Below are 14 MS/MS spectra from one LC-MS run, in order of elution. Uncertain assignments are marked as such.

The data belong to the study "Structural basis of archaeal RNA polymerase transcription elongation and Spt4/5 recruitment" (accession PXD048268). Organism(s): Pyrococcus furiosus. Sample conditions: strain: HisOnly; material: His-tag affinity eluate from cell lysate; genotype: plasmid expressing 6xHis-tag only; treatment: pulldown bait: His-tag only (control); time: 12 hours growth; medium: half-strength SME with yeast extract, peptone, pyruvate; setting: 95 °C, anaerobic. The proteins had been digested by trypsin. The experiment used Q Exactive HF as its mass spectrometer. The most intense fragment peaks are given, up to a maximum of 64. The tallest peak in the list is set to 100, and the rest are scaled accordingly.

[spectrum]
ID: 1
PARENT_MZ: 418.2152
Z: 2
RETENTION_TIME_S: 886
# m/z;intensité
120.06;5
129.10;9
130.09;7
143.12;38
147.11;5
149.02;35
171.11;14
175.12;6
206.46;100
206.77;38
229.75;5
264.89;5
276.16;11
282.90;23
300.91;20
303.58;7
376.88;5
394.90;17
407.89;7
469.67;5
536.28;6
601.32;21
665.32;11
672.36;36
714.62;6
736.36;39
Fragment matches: y1 +K (147.11), y2 +E (276.16), y4 +M[Oxidation]L (536.28), y5 +E (665.32), y6 +A (736.36), b2 +VA (171.11), y1-18 (129.10), y1-17 (130.09), y6-64 (672.36), a2 (143.12)
Proposed peptide: VAEM[Oxidation]LEK
Certainty: very high, 99%

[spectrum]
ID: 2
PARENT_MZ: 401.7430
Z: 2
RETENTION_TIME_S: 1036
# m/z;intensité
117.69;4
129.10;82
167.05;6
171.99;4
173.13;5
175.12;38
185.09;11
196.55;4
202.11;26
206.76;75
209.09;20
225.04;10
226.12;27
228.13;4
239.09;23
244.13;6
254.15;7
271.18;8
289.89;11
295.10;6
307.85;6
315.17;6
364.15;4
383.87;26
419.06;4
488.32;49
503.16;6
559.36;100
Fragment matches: -
Proposed peptide: not identified

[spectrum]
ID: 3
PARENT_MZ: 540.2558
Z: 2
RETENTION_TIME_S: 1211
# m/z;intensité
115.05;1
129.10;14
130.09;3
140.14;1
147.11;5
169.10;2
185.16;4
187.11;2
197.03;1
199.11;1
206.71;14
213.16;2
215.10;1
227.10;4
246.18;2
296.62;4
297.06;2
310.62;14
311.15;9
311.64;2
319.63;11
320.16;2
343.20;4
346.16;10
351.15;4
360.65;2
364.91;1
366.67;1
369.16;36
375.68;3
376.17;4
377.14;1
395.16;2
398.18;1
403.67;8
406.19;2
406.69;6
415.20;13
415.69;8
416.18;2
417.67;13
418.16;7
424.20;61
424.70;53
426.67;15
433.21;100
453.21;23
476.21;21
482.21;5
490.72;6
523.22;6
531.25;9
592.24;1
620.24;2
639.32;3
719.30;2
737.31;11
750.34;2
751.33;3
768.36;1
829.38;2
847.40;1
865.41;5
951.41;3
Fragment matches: -
Proposed peptide: none found

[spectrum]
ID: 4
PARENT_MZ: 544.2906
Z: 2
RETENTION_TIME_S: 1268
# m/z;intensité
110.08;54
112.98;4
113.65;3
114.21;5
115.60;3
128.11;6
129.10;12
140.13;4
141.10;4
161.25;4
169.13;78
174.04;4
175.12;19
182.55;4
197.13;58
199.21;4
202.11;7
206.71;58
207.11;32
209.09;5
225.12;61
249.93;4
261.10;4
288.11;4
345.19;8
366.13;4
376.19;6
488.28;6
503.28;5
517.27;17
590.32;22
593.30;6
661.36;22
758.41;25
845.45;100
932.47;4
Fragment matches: -
Proposed peptide: no reliable match

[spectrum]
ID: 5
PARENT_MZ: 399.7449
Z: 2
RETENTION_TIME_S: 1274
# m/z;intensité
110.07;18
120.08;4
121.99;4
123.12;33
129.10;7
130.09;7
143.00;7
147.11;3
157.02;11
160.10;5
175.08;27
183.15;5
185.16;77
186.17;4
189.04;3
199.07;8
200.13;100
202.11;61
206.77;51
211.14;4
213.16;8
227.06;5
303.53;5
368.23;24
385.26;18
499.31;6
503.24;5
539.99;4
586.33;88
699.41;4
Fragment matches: y3 +PIR (385.26), y4 +N (499.31), y5 +S (586.33), y6 +I (699.41), b2 +VI (213.16), y3-17 (368.23), a2 (185.16)
Proposed peptide: VISNPIR
Certainty: moderate, 80%

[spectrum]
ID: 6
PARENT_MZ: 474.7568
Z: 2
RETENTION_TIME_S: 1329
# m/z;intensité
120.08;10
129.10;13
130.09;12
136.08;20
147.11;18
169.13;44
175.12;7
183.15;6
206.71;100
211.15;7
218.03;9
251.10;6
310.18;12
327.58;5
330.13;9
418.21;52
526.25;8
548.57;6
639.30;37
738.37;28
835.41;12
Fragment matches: y1 +K (147.11), y6 (738.37), y7 +P (835.41), y7^2 (418.21), b2 +IP (211.15), y1-18 (129.10), y1-17 (130.09), a2 (183.15), imm(F) (120.08)
Proposed peptide: IPDLSEFK
Certainty: moderate, 75%

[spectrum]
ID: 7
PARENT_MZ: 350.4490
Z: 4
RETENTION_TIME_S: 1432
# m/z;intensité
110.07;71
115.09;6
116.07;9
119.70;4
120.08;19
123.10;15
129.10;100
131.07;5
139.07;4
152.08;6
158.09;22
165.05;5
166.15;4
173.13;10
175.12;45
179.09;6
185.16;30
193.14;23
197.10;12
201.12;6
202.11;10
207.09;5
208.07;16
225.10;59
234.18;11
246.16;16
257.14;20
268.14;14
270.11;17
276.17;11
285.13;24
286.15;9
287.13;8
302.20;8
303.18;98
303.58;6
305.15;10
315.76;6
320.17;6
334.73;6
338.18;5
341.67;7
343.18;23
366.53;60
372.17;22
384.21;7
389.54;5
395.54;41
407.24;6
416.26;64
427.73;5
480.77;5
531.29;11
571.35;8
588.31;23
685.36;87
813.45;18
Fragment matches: -
Proposed peptide: unidentified

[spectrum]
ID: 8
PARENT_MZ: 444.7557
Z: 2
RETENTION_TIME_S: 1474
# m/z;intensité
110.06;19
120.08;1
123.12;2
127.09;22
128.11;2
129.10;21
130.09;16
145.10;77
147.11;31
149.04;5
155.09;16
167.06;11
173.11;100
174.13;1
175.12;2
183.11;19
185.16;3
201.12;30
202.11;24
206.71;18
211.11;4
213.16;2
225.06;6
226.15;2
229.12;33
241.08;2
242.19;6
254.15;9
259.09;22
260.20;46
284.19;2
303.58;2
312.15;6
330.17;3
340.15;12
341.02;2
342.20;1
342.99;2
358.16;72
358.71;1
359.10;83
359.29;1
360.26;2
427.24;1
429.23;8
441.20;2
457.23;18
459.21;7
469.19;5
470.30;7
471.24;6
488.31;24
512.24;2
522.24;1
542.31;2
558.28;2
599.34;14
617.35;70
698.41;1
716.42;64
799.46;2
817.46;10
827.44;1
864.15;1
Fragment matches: y1 +K (147.11), y2 +L (260.20), y4 +EV (488.31), y5 +E (617.35), y6 +V (716.42), y6^2 (358.71), y7 +T (817.46), y1-18 (129.10), y1-17 (130.09), y2-18 (242.19), y4-18 (470.30), y5-18 (599.34), y6-18 (698.41), y7-18 (799.46), b3-18 (254.15), b5-18 (512.24), a2 (145.10), int TVE-18 (312.15), int TVE (330.17), int VEE-18 (340.15), int VEE (358.16), int VEEV (457.23), int TVEE (459.21), int EEVL (471.24)
Proposed peptide: ATVEEVLK
Certainty: very high, 98%

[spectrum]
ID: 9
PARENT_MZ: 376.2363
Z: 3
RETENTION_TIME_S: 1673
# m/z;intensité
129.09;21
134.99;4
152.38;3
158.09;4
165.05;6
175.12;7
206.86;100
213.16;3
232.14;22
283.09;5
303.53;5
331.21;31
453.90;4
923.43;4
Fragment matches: y1 +R (175.12), y2 +G (232.14), y3 +V (331.21), y1-17 (158.09)
Proposed peptide: LKLVENVVGR
Certainty: moderate, 80%

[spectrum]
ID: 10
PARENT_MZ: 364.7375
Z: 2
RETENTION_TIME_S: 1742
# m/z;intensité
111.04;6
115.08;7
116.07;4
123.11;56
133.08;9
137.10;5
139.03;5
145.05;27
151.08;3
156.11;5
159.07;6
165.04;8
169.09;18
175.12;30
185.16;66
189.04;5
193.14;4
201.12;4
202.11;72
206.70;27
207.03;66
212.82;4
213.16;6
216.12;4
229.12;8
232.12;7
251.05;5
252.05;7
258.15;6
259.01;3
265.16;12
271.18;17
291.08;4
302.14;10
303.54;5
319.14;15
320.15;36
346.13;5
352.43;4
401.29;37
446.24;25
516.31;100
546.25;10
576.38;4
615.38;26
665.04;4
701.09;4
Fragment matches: -
Proposed peptide: no confident match

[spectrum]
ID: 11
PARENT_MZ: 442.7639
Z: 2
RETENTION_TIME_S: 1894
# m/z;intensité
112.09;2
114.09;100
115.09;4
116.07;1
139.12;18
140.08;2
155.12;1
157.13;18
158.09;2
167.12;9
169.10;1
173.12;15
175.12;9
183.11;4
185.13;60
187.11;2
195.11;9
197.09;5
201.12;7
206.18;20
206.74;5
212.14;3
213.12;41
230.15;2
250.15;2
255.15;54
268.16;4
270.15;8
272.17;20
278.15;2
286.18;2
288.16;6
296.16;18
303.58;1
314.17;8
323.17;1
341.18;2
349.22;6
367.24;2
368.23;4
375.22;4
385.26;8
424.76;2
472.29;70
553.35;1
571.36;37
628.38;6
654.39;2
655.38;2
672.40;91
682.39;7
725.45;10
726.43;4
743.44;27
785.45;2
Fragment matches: -
Proposed peptide: none found

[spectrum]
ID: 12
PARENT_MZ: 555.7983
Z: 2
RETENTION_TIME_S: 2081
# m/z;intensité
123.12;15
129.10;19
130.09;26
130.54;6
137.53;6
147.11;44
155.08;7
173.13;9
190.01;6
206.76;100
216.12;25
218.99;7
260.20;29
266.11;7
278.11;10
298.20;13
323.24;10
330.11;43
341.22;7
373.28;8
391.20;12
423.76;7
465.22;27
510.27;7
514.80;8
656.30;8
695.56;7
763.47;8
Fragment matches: y1 +K (147.11), y2 +L (260.20), y3 +L (373.28), y6 +YNL (763.47), y1-18 (129.10), y1-17 (130.09), b3-18 (330.11), int NLL (341.22), int YNL (391.20)
Proposed peptide: EAM[Oxidation]YNLLLK
Certainty: high, 85%

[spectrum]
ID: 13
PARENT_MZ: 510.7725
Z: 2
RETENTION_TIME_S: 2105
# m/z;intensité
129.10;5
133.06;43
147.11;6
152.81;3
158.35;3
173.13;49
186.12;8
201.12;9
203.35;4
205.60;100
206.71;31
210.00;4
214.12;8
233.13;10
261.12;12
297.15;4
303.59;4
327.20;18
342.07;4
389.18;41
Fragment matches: -
Proposed peptide: not identified

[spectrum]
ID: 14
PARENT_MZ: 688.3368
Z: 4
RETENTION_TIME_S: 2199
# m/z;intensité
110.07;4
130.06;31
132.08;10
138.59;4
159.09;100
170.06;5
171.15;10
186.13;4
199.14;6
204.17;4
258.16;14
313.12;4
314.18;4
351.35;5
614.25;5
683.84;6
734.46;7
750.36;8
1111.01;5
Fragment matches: -
Proposed peptide: unassigned